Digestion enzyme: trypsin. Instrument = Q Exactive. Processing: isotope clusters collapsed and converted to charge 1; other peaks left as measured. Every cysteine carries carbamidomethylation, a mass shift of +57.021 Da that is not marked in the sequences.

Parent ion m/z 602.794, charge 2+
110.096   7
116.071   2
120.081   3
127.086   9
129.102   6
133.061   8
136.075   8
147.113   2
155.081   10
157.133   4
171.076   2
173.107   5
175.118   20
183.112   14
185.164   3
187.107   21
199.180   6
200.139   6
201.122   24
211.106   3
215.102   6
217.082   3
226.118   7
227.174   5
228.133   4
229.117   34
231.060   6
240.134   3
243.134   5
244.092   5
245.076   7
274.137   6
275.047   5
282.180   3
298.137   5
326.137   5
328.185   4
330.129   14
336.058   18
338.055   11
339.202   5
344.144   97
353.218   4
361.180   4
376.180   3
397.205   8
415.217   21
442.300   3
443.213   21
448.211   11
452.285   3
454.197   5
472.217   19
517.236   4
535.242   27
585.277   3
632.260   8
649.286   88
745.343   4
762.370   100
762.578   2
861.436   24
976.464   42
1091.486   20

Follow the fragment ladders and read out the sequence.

The precursor at m/z 602.794 with charge 2+ has a neutral mass of 1203.573 Da.

y series, C-terminal residue first, counted from water plus a proton (19.018):
y1 175.118: +156.100 = R
y(n) 361.180: +186.062 = a gap, perhaps W, or A + D, or E + G
y(n) 448.211: +87.031 = S
y(n) 535.242: +87.031 = S
y(n) 649.286: +114.044 = N
y(n) 762.370: +113.084 = L/I
y(n) 861.436: +99.066 = V
y(n) 976.464: +115.028 = D
y(n) 1091.486: +115.022 = D
Subtract the last y ion from the whole peptide (MH+): 113.09 = L/I

b ions read from the N-terminal end; the starting point is a proton (1.007):
b2 229.117: +228.110 = a gap, perhaps D + L/I, or E + V, or M + P
b3 344.144: +115.027 = D
b4 443.213: +99.069 = V

What the steps support is LDDVLNSS[gap 186.062]R; they leave the rest open. Mass does not tell L from I, so L stands for either.

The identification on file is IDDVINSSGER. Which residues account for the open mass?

186.062: GE, 186.064 by calculation
The peptide's calculated mass is 1203.573 Da.

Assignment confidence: 99%
Assigned peaks: 762.370 y7, 344.144 b3, 649.286 y6, 976.464 y9, 229.117 b2, 535.242 y5, 861.436 y8, 201.122 a2, 415.217 a4, 443.213 b4, 187.107 int. DV-CO, 1091.486 y10, 175.118 y1, 330.129 int. DDV, 448.211 y4, 632.260 y6-NH3, 200.139 int. IN-CO, 215.102 int. DV, 231.060 int. DD, 326.137 b3-H2O, 361.180 y3, 328.185 int. DVI, 745.343 y7-NH3, 228.133 int. IN, 517.236 y5-H2O, 211.106 b2-H2O